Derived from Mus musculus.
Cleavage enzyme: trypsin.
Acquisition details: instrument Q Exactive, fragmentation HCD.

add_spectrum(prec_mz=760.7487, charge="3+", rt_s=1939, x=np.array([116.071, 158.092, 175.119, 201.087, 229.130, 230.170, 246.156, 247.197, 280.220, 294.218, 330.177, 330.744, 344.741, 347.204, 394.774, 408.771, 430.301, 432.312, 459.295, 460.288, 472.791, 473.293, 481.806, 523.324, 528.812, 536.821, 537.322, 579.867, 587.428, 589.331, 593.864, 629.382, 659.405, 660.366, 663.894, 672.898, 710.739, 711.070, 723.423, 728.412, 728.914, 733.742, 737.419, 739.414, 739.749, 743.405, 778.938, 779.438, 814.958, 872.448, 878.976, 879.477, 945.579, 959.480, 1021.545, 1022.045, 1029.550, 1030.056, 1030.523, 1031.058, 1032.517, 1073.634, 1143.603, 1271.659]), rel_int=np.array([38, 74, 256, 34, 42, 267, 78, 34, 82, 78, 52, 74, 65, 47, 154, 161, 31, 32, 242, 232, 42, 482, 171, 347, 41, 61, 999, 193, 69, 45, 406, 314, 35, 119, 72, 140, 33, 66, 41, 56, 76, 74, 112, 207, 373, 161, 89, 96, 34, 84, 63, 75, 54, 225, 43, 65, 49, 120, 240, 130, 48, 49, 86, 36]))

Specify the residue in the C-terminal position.
R, that is, arginine.

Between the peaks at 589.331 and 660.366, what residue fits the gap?
The separation is 71.035, consistent with alanine (A) at residue mass 71.037.

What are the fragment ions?
537.322: b5²⁺; 473.293: b4²⁺; 593.864: b6²⁺; 739.749: precursor-CH4SO³⁺ iso1; 629.382: b7²⁺; 230.170: cleaved tag; 175.119: y1; 1030.523: y10-CH4SO; 460.288: y4; 959.480: y9-CH4SO; 739.414: precursor-CH4SO³⁺; 743.405: y7-CH4SO; 408.771: b3²⁺; 672.898: b8²⁺; 660.366: y6; 737.419: b9²⁺; 1143.603: y11-CH4SO; 872.448: y8-CH4SO; 294.218: b1²⁺; 246.156: y2; 728.914: b9-NH3²⁺; 158.092: y1-NH3; 663.894: b8-H2O²⁺; 587.428: b1; 344.741: b2²⁺; 728.412: b9-H2O²⁺; 945.579: b4; 330.177: y3-NH3; 1073.634: b5; 347.204: y3; 589.331: y5; 229.130: y2-NH3; 528.812: b5-NH3²⁺; 1271.659: y12-CH4SO; 201.087: internal-AE

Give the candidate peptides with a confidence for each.
[TMT6plex]-K[TMT6plex]TQEQLASEM[Oxidation]AELTAR
Chance of being right: 99%
Alternatives: none

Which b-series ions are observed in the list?
b1, b2, b3, b4, b5, b6, b7, b8 and b9.

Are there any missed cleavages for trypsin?
Missed after K1; count 1.